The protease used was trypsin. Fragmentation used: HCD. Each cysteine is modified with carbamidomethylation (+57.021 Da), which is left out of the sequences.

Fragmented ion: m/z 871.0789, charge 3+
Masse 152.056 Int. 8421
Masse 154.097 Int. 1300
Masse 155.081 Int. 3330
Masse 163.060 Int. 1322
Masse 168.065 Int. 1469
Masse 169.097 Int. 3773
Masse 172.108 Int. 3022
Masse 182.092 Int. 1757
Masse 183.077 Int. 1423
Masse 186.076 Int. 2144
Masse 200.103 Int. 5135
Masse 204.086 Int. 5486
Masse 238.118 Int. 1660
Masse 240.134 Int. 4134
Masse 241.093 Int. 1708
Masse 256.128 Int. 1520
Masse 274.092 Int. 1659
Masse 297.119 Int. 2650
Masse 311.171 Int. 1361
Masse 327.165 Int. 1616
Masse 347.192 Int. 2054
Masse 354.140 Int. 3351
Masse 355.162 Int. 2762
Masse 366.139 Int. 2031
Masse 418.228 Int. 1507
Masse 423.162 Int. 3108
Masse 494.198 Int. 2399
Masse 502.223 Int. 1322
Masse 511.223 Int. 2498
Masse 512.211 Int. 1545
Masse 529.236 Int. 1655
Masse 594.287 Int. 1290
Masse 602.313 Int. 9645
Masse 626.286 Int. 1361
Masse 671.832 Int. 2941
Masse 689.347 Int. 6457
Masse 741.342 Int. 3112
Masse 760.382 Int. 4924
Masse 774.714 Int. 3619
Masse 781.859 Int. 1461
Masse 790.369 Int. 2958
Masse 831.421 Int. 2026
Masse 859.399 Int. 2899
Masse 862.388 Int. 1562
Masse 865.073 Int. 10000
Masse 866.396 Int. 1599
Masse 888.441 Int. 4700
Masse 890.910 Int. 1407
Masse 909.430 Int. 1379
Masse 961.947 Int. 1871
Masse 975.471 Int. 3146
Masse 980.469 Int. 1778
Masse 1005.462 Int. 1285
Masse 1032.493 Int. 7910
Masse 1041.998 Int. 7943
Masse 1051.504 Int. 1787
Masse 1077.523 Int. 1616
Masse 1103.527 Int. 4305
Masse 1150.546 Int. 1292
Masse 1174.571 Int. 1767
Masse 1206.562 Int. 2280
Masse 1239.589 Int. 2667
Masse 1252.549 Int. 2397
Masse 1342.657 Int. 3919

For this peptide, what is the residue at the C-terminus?
Lysine (K).

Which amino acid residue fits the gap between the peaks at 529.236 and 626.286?
The distance between the peaks is 97.050, which fits the residue mass of proline (P), 97.053.

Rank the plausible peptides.
QANGSAPAADKEEPAAAGSGAASPSAAEK
Assignment confidence: 99%

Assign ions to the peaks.
169.097: internal AP, 172.108: a2, 182.092: b2-H2O, 183.077: b2-NH3, 200.103: b2, 238.118: internal SAP-H2O, 240.134: internal APA, 256.128: internal SAP, 297.119: b3-NH3, 311.171: internal APAA, 327.165: internal SAPA, 347.192: y3, 354.140: b4-NH3, 355.162: internal PAAD, 418.228: y4, 511.223: b6-H2O, 512.211: b6-NH3, 529.236: b6, 602.313: y6, 626.286: b7, 671.832: y16++, 689.347: y7, 760.382: y8, 781.859: b17-NH3++, 790.369: b17++, 831.421: y9, 862.388: b19++, 865.073: precursor-H2O+++, 888.441: y10, 890.910: b20++, 961.947: b22++, 975.471: y11, 1005.462: b23++, 1032.493: y12, 1041.998: y23++, 1077.523: y24++, 1103.527: y13, 1174.571: y14, 1206.562: y27++, 1252.549: b13-NH3, 1342.657: y16

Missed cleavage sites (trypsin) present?
1 (after K11).

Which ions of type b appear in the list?
b2, b6, b7, b17, b19, b20, b22 and b23.

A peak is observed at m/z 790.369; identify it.
The ion observed at m/z 790.369 is b17++. It represents the first 17 residues (QANGSAPAADKEEPAAA), charge 2+.

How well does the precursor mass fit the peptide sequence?
m/z calculated: 871.0792. Resulting error: -0.3 ppm.